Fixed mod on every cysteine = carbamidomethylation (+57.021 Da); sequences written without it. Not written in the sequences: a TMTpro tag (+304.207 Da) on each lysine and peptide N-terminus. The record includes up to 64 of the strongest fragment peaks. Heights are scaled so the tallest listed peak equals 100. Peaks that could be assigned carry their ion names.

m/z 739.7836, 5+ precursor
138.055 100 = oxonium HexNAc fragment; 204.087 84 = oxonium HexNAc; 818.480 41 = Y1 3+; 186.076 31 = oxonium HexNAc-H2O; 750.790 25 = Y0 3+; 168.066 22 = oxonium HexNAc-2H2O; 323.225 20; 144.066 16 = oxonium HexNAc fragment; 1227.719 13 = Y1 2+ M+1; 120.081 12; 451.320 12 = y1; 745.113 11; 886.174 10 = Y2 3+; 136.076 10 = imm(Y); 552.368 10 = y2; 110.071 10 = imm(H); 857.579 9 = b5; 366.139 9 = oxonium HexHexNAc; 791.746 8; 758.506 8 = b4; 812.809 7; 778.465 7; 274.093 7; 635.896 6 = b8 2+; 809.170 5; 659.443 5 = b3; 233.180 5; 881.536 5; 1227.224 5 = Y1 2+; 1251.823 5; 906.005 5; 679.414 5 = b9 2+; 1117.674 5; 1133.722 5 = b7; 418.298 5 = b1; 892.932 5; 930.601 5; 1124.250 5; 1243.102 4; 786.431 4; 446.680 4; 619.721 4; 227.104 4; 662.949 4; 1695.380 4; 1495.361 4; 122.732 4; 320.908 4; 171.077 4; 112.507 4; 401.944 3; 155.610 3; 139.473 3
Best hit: LLQVVYLHSNNITK plus an N-glycan near 1445 Da; its composition is open
Reliability: 90%

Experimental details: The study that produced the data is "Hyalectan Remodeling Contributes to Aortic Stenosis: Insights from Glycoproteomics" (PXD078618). The sample was obtained from Homo sapiens. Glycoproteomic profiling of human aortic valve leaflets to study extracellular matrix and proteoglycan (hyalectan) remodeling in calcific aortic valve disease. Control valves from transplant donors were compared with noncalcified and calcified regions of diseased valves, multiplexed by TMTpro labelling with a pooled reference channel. Recorded for this sample: material: aortic valve leaflet; extract: guanidine HCl extract, glycopeptide enriched (HILIC-Z); multiplexed groups: control valve, noncalcified and calcified regions of diseased valve, pooled reference. The peptides result from digestion with trypsin. Spectra were recorded on Orbitrap Ascend using HCD fragmentation.